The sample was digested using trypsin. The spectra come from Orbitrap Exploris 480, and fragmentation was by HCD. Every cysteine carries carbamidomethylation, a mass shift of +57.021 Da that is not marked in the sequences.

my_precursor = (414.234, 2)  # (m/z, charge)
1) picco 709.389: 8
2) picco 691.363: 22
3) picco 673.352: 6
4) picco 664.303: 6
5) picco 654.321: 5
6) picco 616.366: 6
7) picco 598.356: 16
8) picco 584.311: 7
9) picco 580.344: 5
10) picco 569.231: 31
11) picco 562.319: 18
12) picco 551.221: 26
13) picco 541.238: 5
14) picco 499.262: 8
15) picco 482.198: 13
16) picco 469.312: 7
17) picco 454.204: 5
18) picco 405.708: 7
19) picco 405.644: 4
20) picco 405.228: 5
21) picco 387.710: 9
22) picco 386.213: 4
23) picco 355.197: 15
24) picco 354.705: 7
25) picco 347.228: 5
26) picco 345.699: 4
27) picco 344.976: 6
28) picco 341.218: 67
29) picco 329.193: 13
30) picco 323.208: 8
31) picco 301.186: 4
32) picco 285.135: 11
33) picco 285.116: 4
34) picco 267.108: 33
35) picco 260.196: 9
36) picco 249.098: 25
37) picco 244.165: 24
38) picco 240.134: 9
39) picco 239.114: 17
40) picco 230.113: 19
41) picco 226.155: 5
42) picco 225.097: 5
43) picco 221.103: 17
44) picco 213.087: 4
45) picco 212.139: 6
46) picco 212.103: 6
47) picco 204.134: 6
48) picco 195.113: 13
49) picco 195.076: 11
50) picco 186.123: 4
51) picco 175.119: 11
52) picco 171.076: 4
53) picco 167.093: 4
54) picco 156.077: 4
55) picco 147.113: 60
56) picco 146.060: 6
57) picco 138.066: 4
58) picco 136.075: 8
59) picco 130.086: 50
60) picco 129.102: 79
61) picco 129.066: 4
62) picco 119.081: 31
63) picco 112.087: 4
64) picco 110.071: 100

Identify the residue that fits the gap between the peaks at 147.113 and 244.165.
Subtraction gives 97.052, which matches the residue mass of proline (P) (97.053).

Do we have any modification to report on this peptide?
Modifications to report: none.

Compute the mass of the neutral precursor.
Neutral mass = 2 × (m/z − 1.00728) = 826.453 Da.

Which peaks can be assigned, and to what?
129.102 y1-H2O+; 130.086 y1-NH3+; 147.113 y1+; 212.103 b2-H2O+; 213.087 b2-NH3+; 226.155 y2-H2O+; 230.113 b2+; 244.165 y2+; 323.208 y3-H2O+; 341.218 y3+; 354.705 y6-H2O++; 355.197 y6-NH3++; 405.228 p-H2O++; 469.312 y4+; 580.344 y5-H2O+; 598.356 y5+; 709.389 y6-NH3+

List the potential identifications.
TQEKPPK
Probability: 0.99

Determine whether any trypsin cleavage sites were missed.
None were missed.